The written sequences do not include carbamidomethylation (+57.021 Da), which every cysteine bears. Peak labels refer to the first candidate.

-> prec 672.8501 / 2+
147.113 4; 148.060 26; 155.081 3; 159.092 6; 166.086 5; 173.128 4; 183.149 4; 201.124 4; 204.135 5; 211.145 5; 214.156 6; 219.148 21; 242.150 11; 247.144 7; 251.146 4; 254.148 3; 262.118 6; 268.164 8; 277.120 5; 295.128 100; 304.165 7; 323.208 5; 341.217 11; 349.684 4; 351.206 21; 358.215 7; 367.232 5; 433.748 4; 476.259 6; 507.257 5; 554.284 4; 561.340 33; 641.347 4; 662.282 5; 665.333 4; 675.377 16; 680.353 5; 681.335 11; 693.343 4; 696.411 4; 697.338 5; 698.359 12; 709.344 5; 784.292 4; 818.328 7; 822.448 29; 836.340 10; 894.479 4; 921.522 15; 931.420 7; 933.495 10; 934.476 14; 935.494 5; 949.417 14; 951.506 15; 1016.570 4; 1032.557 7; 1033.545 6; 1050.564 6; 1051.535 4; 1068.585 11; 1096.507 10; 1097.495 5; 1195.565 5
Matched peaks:
- y1 +E, 148.060
- y2 +F, 295.128
- b2 +QI, 242.150
- b3 +V, 341.217
- b5 +WN, 641.347
- b6 +G, 698.359
- b8 +PV, 894.479
- b9 +G, 951.506
- b10 +V, 1050.564
- y2-H2O, 277.120
- b3-H2O, 323.208
- b6-H2O, 680.353
- b6-NH3, 681.335
- b9-H2O, 933.495
- b9-NH3, 934.476
- b10-H2O, 1032.557
- b10-NH3, 1033.545
- a2, 214.156
- GP internal, 155.081
- VF-CO internal, 219.148
- VF internal, 247.144
- GPV internal, 254.148
- GVF internal, 304.165
- imm. W, 159.092
Interpretation: QIVWNGPVGVFE [99%]
Modifications: none
Monoisotopic mass: 1343.6874 Da
Share of listed intensity explained: 50%
Cleavages seen: 8 of 11
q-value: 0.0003
Peptide ends: one end was not made by the enzyme

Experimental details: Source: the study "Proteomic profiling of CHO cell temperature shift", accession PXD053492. The sample is from Cricetulus griseus. Experimental condition: strain: CHO-K1 (monoclonal antibody producing); material: cells; medium: SFM-II; treatment: 37 °C (no shift). Cleavage enzyme: trypsin. The mass spectrometer used was Orbitrap Eclipse, with HCD as the fragmentation method.